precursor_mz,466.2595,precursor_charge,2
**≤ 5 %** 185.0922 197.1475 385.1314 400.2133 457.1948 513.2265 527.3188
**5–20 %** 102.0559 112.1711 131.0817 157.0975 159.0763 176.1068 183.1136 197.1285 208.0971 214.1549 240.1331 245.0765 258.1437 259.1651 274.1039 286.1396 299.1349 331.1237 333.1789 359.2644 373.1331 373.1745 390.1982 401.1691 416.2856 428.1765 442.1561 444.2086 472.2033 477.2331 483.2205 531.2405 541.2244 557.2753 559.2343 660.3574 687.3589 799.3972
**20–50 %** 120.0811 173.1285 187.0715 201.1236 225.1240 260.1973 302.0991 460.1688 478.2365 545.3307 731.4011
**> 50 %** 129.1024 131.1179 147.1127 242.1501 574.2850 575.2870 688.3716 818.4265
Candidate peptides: {"ISADEGVIK": "firm"}
Error: +2.4 ppm
Source protein: Flagellar filament outer layer protein FlaA (TPE_2526, S6A1Z4)
Protein positions: 70-78
Order not fixed by the main ion series: none
Identified fragments:
147.1127: y1
260.1973: y2
359.2644: y3
416.2856: y4
545.3307: y5
660.3574: y6
731.4011: y7
818.4265: y8
201.1236: b2
129.1024: y1-18
527.3188: y5-18
183.1136: b2-18
173.1285: a2
274.1039: internal SAD
286.1396: internal EGV
302.0991: internal DEG
373.1331: internal ADEG
401.1691: internal DEGV
102.0559: immonium E

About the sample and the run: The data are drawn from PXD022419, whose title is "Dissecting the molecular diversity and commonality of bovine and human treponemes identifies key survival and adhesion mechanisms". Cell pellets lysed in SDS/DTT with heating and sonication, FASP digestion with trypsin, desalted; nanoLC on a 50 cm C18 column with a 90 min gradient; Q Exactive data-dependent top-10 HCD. Enzyme used for proteolysis: trypsin. These spectra were measured on Q Exactive.